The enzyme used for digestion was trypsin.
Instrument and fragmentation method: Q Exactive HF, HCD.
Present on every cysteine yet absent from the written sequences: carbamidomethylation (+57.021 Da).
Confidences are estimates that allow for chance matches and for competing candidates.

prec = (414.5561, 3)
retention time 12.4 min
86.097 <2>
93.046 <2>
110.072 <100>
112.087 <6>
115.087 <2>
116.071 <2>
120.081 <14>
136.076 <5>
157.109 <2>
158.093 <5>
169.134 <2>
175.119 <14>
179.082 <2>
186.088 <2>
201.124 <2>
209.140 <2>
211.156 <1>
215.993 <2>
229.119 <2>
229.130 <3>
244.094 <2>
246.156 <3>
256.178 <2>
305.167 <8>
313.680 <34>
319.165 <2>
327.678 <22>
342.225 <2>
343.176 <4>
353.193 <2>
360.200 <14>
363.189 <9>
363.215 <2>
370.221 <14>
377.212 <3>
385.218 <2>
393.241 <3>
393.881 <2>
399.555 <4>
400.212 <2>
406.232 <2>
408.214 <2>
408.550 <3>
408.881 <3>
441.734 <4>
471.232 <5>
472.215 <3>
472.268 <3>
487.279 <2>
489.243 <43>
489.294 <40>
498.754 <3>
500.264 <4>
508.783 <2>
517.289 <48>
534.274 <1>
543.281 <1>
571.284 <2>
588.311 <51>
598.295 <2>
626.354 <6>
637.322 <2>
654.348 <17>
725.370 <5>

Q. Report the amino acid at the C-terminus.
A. Arginine (R)

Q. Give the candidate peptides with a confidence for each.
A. RVNFHVENAR
Confidence: 99%
Alternative assignments: none close

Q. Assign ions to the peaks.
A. Imm-H at 110.072; Imm-R-NH3 at 112.087; Imm-F at 120.081; y1-H2O at 157.109; y1-NH3 at 158.093; y1 at 175.119; int(NA) at 186.088; int(VE-CO) at 201.124; int(VE) at 229.119; y2-NH3 at 229.130; int(EN) at 244.094; y2 at 246.156; b2 at 256.178; b5-NH3 2+ at 319.165; b5 2+ at 327.678; a3 at 342.225; y3-NH3 at 343.176; b3-NH3 at 353.193; y3 at 360.200; y6 2+ at 363.189; b3 at 370.221; b6 2+ at 377.212; p-H2O 3+ at 408.550; p-NH3 3+ at 408.881; b7 2+ at 441.734; y4-H2O at 471.232; y4-NH3 at 472.215; y4 at 489.243; a4 at 489.294; b8 2+ at 498.754; b4-NH3 at 500.264; b4 at 517.289; b9 2+ at 534.274; y9 2+ at 543.281; y5-NH3 at 571.284; y5 at 588.311; a5 at 626.354; b5-NH3 at 637.322; b5 at 654.348; y6 at 725.370